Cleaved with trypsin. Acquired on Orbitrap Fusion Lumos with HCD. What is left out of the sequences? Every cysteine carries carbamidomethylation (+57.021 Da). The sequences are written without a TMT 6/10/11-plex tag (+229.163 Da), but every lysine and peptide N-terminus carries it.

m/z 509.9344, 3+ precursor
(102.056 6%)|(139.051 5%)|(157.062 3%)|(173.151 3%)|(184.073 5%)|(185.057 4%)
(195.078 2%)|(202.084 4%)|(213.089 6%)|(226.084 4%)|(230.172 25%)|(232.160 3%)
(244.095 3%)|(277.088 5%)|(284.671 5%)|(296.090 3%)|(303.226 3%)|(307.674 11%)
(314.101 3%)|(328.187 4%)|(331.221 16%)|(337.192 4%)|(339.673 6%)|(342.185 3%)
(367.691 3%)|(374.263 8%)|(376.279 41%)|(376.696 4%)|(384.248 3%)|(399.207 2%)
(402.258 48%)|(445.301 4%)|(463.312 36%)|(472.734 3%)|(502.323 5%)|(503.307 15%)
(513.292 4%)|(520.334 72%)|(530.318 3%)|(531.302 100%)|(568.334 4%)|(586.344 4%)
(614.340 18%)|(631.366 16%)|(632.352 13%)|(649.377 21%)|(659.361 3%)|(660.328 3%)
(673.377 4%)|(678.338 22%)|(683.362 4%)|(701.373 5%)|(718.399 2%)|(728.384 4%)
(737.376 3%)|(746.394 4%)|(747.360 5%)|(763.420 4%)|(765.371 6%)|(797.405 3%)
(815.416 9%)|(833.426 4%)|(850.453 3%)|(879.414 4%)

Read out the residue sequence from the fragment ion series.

At charge 3+, a precursor m/z of 509.9344 gives a neutral mass of 1526.781 Da.

y ions: C-terminus first, starting mass water plus a proton (19.018):
y1 376.279: +357.261 = K(+229.16)
y2 463.312: +87.033 = S
y3 520.334: +57.022 = G
y4 649.377: +129.043 = E
y5 763.420: +114.043 = N
y6 850.453: +87.033 = S
The gap from the last y ion to the whole peptide (MH+) is 677.34, which corresponds to a gap of unknown composition

b series | from N-terminus | start H+ (1.007):
b1 331.221: +330.214 = T with the terminal +229.16
b2 402.258: +71.037 = A
b3 531.302: +129.044 = E
b4 678.338: +147.036 = M(+15.99)
b5 765.371: +87.033 = S
b6 879.414: +114.043 = N

matched_peptide = TAEM[Oxidation]SNEGSK; calculated_mass = 1526.765 Da.

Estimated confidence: firm, 99%
Marked peaks: 102.06 [imm E], 184.07 [internal SN-H2O], 202.08 [internal SN], 226.08 [internal NE-H2O], 230.17 [cleaved tag], 232.16 [y2++], 244.10 [internal NE], 277.09 [internal EM[Oxidation]], 303.23 [a1], 331.22 [b1], 374.26 [a2], 376.28 [y1], 384.25 [b2-H2O], 402.26 [b2], 445.30 [y2-H2O], 463.31 [y2], 502.32 [y3-H2O], 503.31 [a3], 513.29 [b3-H2O], 520.33 [y3], 531.30 [b3], 614.34 [b4-CH4SO], 631.37 [y4-H2O], 632.35 [y4-NH3], 649.38 [y4], 660.33 [b4-H2O], 678.34 [b4], 701.37 [b5-CH4SO], 737.38 [a5], 746.39 [y5-NH3], 747.36 [b5-H2O], 763.42 [y5], 765.37 [b5], 815.42 [b6-CH4SO], 833.43 [y6-NH3], 850.45 [y6], 879.41 [b6]